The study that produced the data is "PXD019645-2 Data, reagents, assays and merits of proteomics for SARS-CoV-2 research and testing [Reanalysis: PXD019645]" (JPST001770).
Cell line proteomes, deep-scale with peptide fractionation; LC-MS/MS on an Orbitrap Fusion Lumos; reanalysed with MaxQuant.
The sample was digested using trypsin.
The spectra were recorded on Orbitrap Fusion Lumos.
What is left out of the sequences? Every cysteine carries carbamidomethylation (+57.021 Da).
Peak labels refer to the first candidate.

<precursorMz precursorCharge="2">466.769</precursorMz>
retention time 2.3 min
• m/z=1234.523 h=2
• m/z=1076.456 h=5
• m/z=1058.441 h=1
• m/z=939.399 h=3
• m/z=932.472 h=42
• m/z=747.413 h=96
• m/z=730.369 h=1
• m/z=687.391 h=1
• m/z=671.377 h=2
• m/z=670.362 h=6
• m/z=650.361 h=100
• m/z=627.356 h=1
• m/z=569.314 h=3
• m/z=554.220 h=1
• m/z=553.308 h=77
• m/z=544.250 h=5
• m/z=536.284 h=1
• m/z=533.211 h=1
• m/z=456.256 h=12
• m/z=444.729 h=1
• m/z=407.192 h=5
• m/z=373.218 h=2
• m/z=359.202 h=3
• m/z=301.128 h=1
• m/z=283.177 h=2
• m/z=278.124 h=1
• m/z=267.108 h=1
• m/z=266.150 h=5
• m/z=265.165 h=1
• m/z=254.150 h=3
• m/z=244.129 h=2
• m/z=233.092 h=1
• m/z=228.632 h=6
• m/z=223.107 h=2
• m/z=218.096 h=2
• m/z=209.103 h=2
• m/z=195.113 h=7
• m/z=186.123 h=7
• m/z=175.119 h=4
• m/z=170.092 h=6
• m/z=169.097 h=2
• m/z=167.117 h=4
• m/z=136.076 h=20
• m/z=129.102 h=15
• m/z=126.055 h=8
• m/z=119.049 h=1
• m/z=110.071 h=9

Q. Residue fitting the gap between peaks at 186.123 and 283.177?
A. The difference is 97.054, which corresponds to proline (P), residue mass 97.053.

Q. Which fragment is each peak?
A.
167.117 int(PP-CO)
169.097 b2-NH3
175.119 y1
186.123 b2
195.113 int(PP)
228.632 y4++
265.165 b3-H2O
266.150 b3-NH3
283.177 b3
359.202 y3
456.256 y4
536.284 y5-NH3
553.308 y5
650.361 y6
747.413 y7

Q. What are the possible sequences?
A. {"GKPPPPPSR": 0.99}